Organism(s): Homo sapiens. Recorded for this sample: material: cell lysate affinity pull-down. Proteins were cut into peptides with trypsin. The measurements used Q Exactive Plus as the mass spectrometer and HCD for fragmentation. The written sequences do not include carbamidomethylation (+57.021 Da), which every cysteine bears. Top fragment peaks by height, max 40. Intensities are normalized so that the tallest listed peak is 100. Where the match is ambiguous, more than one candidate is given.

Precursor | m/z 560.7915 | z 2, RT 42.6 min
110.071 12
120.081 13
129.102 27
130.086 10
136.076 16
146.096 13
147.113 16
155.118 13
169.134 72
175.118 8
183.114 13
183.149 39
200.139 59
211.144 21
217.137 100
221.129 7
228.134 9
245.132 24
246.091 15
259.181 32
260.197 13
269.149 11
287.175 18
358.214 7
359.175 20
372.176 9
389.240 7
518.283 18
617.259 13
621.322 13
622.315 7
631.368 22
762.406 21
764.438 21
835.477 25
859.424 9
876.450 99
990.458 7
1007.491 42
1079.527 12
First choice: IMNMIEEIK (prob. 99%)
Modified residues: none
Chemical formula: C48H85N11O15S2
Monoisotopic mass: 1119.5668 Da
Mass error: +1.5 ppm
Explained intensity: 50%
Bond coverage: 8 of 8
From protein: BAR/IMD domain-containing adapter protein 2-like 1 (BAIAP2L1, Q9UHR4)
Protein positions: 239-247
Organism: Homo sapiens
Order taken from the database: none
Peak identities:
mz,ion
147.11,y1
260.20,y2
389.24,y3
518.28,y4
631.37,y5
762.41,y6
876.45,y7
1007.49,y8
245.13,b2
359.18,b3
129.10,y1-H2O
130.09,y1-NH3
859.42,y7-NH3
990.46,y8-NH3
217.14,a2
246.09,internal MN
372.18,internal IEE